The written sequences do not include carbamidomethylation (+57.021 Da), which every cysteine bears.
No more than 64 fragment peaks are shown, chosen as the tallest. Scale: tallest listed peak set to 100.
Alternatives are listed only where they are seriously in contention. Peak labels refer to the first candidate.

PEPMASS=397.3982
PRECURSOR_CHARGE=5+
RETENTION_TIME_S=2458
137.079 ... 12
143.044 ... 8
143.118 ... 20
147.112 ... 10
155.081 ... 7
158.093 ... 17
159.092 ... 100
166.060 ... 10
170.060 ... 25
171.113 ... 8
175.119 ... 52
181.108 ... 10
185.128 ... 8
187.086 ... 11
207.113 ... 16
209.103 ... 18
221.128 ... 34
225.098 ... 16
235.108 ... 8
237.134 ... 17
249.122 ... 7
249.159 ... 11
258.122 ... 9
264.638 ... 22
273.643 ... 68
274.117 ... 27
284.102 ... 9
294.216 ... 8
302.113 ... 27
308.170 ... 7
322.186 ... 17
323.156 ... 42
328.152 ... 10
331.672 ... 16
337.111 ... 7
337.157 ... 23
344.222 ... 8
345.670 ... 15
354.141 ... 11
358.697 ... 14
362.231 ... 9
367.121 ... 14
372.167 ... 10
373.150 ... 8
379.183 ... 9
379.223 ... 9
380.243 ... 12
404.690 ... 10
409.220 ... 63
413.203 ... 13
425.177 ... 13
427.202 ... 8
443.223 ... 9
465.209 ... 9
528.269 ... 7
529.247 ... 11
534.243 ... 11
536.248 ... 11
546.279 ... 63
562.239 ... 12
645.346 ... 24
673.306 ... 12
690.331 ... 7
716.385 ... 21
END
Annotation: 143.118 [internal-AV-CO], 158.093 [y1-NH3], 159.092 [immonium W], 171.113 [internal-AV], 175.119 [y1], 181.108 [internal-HA-CO], 207.113 [internal-SF-CO], 209.103 [internal-HA], 225.098 [internal-HS], 235.108 [internal-SF], 237.134 [internal-VH], 258.122 [internal-WA], 264.638 [y4-H2O++], 273.643 [y4++], 274.117 [internal-DW-CO], 302.113 [internal-DW], 308.170 [internal-AVH], 322.186 [y2], 328.152 [b3-NH3], 337.157 [b6-NH3++], 345.670 [b6++], 354.141 [internal-SEH], 358.697 [y6++], 372.167 [internal-AHY], 373.150 [internal-DWA], 409.220 [y3], 425.177 [internal-SEHA], 427.202 [b7++], 443.223 [y7-NH3++], 465.209 [b4-NH3], 528.269 [y4-H2O], 529.247 [y4-NH3], 536.248 [b5-NH3], 546.279 [y4], 645.346 [y5], 673.306 [b6-NH3], 690.331 [b6], 716.385 [y6]
Best hit: KSEHAHYLDWAVHSFR - 99%
Mods: none | Cleavages seen: 8 of 15 | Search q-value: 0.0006 | Precursor neutral mass: 1981.955 Da | Stretches of unproven order: K1-H6, L8-W10

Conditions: Protease used: trypsin. The spectra were recorded with HCD fragmentation.